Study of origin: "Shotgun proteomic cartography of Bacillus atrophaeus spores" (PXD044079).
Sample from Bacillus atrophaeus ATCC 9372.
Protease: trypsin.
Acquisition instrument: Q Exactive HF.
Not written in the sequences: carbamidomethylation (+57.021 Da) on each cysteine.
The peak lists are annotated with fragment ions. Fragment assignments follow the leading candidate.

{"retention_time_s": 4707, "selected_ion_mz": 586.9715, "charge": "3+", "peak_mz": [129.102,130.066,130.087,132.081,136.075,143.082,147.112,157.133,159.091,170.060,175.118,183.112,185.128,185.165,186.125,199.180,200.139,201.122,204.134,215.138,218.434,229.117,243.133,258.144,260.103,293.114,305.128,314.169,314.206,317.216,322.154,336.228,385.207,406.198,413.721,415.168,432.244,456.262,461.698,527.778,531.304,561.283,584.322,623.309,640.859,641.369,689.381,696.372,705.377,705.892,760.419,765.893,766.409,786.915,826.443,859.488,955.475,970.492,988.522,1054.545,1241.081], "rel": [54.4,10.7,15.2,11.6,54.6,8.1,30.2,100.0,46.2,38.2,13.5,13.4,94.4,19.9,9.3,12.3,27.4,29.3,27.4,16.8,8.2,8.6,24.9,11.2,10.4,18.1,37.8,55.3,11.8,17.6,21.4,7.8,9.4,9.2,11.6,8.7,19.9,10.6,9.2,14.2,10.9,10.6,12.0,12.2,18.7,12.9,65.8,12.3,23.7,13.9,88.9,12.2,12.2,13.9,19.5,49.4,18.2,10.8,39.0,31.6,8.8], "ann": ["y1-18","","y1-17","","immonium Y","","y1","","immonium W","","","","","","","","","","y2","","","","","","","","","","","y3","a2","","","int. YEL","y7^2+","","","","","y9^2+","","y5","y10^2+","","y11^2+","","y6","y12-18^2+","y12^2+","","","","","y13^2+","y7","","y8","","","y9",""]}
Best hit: WYELIVEHKDELGK
Estimated probability: 99%
Elemental formula: C82H123N19O24
Mass error: -3.5 ppm
Explained intensity: 36%
Probably mixed in: ALEVATGVDLGK (2+, m/z 586.83): 185.128 b2; 314.169 b3; 432.244 y4; 760.419 y8; 859.488 y9; 988.522 y10